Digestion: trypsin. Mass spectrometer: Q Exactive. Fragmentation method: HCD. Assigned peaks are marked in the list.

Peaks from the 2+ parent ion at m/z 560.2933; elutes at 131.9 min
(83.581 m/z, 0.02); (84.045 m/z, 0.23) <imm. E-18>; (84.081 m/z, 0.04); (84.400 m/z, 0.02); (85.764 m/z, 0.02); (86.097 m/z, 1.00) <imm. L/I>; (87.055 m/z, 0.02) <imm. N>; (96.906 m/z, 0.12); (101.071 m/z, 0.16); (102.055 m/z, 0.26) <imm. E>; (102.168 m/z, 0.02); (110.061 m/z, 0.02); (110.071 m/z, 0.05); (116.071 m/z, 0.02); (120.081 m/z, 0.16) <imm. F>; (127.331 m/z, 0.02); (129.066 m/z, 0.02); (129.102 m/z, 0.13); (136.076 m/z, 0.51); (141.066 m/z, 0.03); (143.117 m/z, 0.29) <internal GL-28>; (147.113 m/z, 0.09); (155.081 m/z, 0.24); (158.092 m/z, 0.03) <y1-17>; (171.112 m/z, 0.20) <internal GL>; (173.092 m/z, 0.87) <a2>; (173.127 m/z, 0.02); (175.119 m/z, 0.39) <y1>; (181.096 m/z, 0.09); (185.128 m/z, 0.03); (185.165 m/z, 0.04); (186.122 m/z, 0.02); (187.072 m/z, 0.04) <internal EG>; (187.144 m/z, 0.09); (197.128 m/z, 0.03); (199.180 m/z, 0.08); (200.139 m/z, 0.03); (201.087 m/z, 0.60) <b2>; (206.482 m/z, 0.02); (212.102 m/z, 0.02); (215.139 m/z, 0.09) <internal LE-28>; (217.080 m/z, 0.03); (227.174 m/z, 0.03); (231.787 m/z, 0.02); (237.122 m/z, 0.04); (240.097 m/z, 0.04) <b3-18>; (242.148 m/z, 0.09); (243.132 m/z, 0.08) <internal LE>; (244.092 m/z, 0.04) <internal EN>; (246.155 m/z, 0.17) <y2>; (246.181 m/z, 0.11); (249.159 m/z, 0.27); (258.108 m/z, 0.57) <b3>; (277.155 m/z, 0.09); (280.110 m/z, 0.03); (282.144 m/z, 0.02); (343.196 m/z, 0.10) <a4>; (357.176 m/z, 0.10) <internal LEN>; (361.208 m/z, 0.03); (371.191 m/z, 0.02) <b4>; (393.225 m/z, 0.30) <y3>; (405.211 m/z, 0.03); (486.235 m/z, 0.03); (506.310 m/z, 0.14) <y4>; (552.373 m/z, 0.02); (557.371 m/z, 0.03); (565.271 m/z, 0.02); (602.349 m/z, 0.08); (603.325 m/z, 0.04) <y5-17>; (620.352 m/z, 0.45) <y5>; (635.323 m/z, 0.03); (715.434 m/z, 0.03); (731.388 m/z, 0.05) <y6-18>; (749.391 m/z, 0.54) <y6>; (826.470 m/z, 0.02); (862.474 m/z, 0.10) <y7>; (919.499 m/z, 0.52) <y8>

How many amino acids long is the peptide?
The peptide has 10 residues.

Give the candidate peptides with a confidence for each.
AEGLENIFAR
Confidence: 99%

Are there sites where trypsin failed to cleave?
No missed sites.

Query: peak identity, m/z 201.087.
You are looking at b2 at m/z 201.087, which corresponds to the first 2 residues (AE), charge 1+.

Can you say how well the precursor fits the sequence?
Calculation gives m/z 560.2933, hence an error of 0.0 ppm.

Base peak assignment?
Ion imm. L/I is the peak at m/z 86.097: the immonium ion of leucine or isoleucine.